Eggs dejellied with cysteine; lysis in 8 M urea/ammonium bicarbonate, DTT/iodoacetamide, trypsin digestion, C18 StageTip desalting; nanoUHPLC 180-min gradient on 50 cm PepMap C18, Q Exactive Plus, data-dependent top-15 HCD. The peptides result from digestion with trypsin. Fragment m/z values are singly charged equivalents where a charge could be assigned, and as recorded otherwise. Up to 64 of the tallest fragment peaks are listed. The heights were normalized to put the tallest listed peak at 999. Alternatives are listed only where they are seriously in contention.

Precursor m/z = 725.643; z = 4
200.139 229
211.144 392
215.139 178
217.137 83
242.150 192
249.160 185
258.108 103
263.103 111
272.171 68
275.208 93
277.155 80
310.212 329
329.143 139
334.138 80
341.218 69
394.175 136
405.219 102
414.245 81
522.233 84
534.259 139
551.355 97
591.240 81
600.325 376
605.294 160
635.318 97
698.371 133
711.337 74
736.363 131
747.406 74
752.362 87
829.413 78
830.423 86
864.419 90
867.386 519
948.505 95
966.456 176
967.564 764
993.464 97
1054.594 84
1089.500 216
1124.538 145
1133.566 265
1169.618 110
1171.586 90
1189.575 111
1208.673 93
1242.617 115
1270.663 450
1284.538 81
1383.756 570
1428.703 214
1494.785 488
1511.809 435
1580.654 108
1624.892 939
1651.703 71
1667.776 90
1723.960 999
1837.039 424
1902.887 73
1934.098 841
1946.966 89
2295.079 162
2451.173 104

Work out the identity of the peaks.
int PL 211.144 | int LT 215.139 | int LQ 242.150 | a2 249.160 | int QE 258.108 | int FD 263.103 | y2 275.208 | b2 277.155 | int VPL 310.212 | int QEA 329.143 | int AFD 334.138 | int VIQ 341.218 | b4 534.259 | int PLVIQ 551.355 | b5 605.294 | y12-H2O^2 747.406 | b6 752.362 | b7 867.386 | b8 966.456 | y16^2 967.564 | y8 1054.594 | y9 1169.618 | y10 1270.663 | y11 1383.756 | y12-NH3 1494.785 | y12 1511.809 | y13 1624.892 | y14 1723.960 | y15 1837.039 | y16 1934.098

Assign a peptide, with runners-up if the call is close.
YLQEAFDVPLVIQLTDDEKFFLKK
Estimated probability: 99%

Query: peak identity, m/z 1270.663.
You are looking at y10 at m/z 1270.663, which corresponds to the last 10 residues (TDDEKFFLKK), charge 1+.

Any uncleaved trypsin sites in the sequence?
Yes: after K19 and K23 (2 in all).

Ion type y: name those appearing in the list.
y2, y8, y9, y10, y11, y12, y13, y14, y15 and y16.